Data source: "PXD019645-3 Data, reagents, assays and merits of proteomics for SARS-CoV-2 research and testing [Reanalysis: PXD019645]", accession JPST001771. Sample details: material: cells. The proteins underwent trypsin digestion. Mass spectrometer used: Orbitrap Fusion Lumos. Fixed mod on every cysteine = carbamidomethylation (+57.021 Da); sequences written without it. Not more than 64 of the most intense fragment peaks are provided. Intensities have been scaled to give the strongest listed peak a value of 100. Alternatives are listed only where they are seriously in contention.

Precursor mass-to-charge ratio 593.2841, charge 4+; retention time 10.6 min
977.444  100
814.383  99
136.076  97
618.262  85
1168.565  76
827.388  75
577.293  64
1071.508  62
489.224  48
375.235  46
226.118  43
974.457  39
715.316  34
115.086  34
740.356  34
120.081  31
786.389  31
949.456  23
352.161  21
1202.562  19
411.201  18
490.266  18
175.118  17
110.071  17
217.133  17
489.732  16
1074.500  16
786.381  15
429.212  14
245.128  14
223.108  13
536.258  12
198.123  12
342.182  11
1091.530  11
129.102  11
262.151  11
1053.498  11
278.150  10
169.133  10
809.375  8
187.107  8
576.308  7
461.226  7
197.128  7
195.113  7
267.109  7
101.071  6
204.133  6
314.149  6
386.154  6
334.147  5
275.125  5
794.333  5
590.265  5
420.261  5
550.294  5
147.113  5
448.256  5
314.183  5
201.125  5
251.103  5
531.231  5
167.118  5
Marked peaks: 175.12 is y1 +R, 262.15 is y2 +S, 375.24 is y3 +L, 490.27 is y4 +D, 577.29 is y5 +S, 740.36 is y6 +Y, 827.39 is y7 +S, 974.46 is y8 +F, 1071.51 is y9 +P, 536.26 is y9(2+), 1168.57 is y10 +P, 352.16 is b3 +DVH, 489.22 is b4 +H, 618.26 is b5 +E, 715.32 is b6 +P, 814.38 is b7 +V, 977.44 is b8 +Y, 1074.50 is b9 +P, 1202.56 is b10 +Q, 809.38 is y7-H2O, 1053.50 is y9-H2O, 334.15 is b3-H2O, 187.11 is a2, 461.23 is a4, 590.27 is a5, 786.39 is a7, 949.46 is a8, 167.12 is internal PP-CO, 169.13 is internal PV-CO, 195.11 is internal PP, 197.13 is internal PV, 198.12 is internal PQ-CO, 201.13 is internal LS, 217.13 is internal PF-CO, 223.11 is internal SY-CO, 226.12 is internal PQ, 245.13 is internal PF, 251.10 is internal SY, 267.11 is internal HE, 275.13 is internal HH, 342.18 is internal PPF, 429.21 is internal PPFS, 101.07 is Imm-Q, 110.07 is Imm-H, 120.08 is Imm-F, 136.08 is Imm-Y
Leading candidate: DVHHEPVYPQPPFSYSDLSR
Confidence: confident, 99%
Mods: none
Theoretical neutral mass: 2369.1077 Da
Error: -0.2 ppm
Matched intensity: 88%
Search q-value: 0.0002
Neutral mass: 2369.107 Da
Order not shown by the fragments: D1-H3